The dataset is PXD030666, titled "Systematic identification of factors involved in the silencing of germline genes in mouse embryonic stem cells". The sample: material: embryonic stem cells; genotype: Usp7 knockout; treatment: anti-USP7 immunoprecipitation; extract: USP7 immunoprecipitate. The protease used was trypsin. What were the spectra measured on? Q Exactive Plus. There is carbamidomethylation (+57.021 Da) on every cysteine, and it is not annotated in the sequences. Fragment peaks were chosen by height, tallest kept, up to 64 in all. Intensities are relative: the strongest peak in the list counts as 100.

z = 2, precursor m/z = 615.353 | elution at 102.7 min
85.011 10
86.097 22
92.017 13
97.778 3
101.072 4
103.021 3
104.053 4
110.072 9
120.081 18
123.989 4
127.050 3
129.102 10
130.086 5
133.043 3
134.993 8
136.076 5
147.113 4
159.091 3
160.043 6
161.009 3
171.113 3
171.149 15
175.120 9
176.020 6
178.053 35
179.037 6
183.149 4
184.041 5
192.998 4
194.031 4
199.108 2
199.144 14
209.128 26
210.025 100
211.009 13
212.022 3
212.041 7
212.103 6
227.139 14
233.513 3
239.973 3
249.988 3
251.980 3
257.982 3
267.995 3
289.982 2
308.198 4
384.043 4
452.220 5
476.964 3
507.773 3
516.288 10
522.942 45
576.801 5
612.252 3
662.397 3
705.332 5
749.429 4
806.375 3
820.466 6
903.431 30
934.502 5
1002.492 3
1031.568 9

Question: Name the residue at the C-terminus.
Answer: It is arginine (R).

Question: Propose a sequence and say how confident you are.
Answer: VVPNASQLFVR [99%]

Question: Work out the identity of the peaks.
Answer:
Imm-L/I: 86.097
Imm-Q: 101.072
Imm-F: 120.081
a2: 171.149
y1: 175.120
b2: 199.144
y9-NH3++: 507.773
y9++: 516.288
y5: 662.397
y6: 749.429
y7: 820.466
y8: 934.502
y9: 1031.568

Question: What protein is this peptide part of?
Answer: SH3KBP1-binding protein 1 (Shkbp1, Q6P7W2), residues 513 to 523.

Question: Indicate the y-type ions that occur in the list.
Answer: y1, y5, y6, y7, y8 and y9.

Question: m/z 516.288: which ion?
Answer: m/z 516.288: y9++, the last 9 residues (PNASQLFVR), charge 2+.